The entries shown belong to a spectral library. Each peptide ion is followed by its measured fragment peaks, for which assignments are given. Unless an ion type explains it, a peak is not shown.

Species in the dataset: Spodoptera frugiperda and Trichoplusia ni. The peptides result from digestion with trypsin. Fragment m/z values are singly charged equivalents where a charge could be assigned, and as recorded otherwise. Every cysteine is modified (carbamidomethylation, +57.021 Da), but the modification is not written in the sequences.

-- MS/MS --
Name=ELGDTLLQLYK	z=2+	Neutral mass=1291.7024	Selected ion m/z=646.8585
     Product m/z    abundance [%]            label
         129.102               26           y1-H2O
         130.086               20           y1-NH3
         136.076               16            imm Y
         147.113               40               y1
         215.139              100               a2
         217.082                7      DT internal
         225.123               35           b2-H2O
         242.150               18      LQ internal
         243.133               14               b2
         256.093               14 GDT-H2O internal
         274.103               14     GDT internal
         310.176               32               y2
         355.234               15     LLQ internal
         387.187               17    LGDT internal
         405.209                8     QLY internal
         423.260               19               y3
         498.219               21           b5-H2O
         534.294               13           y4-NH3
         551.318               12               y4
         629.311               11               b6
         664.402               30               y5
         777.488               12               y6
         878.534               11               y7
        1050.581               20               y9
Match confidence: confident

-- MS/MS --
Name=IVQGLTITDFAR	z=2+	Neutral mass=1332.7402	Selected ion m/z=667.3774
     Product m/z    abundance [%]            label
         120.081                7            imm F
         158.093                8           y1-NH3
         175.119               34               y1
         185.165               96               a2
         186.088               20      QG internal
         187.144               52   LT-CO internal
         213.160               31               b2
         215.139               25      LT internal
         228.134               15      VQ internal
         246.156                7               y2
         285.156               12     VQG internal
         298.176                9 TIT-H2O internal
         299.172               23     QGL internal
         316.186                9     TIT internal
         341.218                8               b3
         393.225               66               y3
         398.241               10               b4
         508.252               14               y4
         609.299               60               y5
         722.383               39               y6
         823.431               88               y7
         936.515               26               y8
         975.520                8           y9-H2O
         993.536              100               y9
        1103.585               45          y10-H2O
        1104.571               32          y10-NH3
        1121.596               47              y10
Match confidence: confident

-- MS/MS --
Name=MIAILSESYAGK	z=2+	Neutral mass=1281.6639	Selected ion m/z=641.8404
     Product m/z    abundance [%]            label
         129.102               29           y1-H2O
         130.086                6           y1-NH3
         136.076               14            imm Y
         147.113               14               y1
         157.133               14   IA-CO internal
         185.128               13      IA internal
         201.123                6      LS internal
         204.134               11               y2
         217.082                5      SE internal
         217.137              100               a2
         245.131               41               b2
         251.103                4      SY internal
         275.171               16               y3
         298.211                7     IAI internal
         316.168               38               b3
         322.139                4     SYA internal
         438.234                9               y4
         525.267               12               y5
         654.305                6               y6
         741.339               20               y7
         854.423               22               y8
         967.508                7               y9
        1038.545               16              y10
Match confidence: confident